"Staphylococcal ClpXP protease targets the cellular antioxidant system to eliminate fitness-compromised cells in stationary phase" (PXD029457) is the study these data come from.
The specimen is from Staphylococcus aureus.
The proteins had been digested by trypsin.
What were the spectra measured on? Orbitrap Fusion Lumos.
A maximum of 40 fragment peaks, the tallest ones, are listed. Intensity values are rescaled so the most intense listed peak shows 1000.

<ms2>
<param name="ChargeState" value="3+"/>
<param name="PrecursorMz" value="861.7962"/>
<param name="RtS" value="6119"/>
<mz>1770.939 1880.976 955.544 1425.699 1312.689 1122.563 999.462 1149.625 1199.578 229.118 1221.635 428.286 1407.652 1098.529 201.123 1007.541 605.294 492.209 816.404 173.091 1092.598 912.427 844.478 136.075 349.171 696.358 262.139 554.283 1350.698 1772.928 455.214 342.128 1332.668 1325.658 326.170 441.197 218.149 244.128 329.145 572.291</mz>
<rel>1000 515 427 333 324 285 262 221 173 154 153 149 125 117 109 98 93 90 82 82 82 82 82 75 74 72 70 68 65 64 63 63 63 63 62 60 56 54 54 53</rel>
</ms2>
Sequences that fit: {"VEETLIQPTFIYGHPTEISPLAK": "good"}
Elemental formula: C120H187N27O36
Theoretical neutral mass: 2582.3632 Da
Explained intensity: 54%
Backbone bonds with an ion: 9 of 22
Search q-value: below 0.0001
Measured neutral mass: 2582.367 Da
Marked peaks: 136.075 is imm(Y); 201.123 is a2; 218.149 is y2; 229.118 is b2; 428.286 is y4; 441.197 is b4-H2O; 554.283 is b5-H2O; 572.291 is b5; 955.544 is y9; 1092.598 is y10; 1149.625 is y11; 1312.689 is y12; 1770.939 is y16; 1880.976 is y17-H2O
Probably mixed in: AGYEAIIVNNNPETVSTDFSISDK (3+, m/z 862.09): 262.139 is y2; 349.171 is y3; 492.209 is b5; 605.294 is b6; 696.358 is y6; 912.427 is y8; 999.462 is y9; 1098.529 is y10; 1199.578 is y11